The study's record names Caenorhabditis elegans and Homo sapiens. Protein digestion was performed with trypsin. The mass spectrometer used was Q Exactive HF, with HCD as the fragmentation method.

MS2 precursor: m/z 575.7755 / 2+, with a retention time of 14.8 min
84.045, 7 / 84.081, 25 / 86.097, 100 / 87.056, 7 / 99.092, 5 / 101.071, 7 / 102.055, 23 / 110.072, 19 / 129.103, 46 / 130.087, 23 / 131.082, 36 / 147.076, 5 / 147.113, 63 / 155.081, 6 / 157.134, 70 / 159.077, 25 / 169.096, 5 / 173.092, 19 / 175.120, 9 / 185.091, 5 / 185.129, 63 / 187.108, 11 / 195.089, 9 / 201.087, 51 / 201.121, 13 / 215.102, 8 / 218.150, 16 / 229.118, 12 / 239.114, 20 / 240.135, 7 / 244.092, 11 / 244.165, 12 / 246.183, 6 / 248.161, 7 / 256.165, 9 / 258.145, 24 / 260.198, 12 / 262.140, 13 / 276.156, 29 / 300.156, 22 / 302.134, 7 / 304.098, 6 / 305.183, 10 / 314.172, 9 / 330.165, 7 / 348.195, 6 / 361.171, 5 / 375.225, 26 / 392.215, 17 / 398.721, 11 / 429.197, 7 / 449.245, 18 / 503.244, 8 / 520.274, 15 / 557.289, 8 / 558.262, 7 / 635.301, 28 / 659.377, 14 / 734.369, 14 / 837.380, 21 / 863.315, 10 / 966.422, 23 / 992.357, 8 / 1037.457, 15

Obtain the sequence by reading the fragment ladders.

The precursor at m/z 575.7755 with charge 2+ has a neutral mass of 1149.536 Da.

The y series is read from the C-terminus and starts from water plus a proton (19.018):
y1 147.113: +128.095 = K
y2 218.150: +71.037 = A
y3 305.183: +87.033 = S
y4 392.215: +87.032 = S
y5 520.274: +128.059 = Q
y6 635.301: +115.027 = D
y7 734.369: +99.068 = V
y8 837.380: +103.011 = C
y9 966.422: +129.042 = E
y10 1037.457: +71.035 = A
Gap between the last y ion and the whole peptide (MH+): 113.09 = L/I

Starting from a proton (1.007), the b series reads from the N-terminus:
b2 185.129: +184.122 = tentatively A + L/I, order unknown
b3 314.172: +129.043 = E

The matching peptide is LAECVDQSSAK; 1149.534 Da is its calculated mass. Caveat: nothing in these steps tells L from I.

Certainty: 99%
Assignments:
- immonium E-H2O, 84.045
- immonium K-NH3, 84.081
- immonium L/I, 86.097
- immonium Q, 101.071
- immonium E, 102.055
- y1-H2O, 129.103
- y1-NH3, 130.087
- internal SA-CO, 131.082
- y1, 147.113
- a2, 157.134
- internal SA, 159.077
- internal AE-CO, 173.092
- b2, 185.129
- internal VD-CO, 187.108
- internal AE, 201.087
- y2-NH3, 201.121
- internal VD, 215.102
- y2, 218.150
- internal DQ, 244.092
- internal AEC, 304.098
- y3, 305.183
- b3, 314.172
- y4, 392.215
- y5-NH3, 503.244
- y5, 520.274
- y6, 635.301
- y7, 734.369
- y8, 837.380
- y9, 966.422
- y10, 1037.457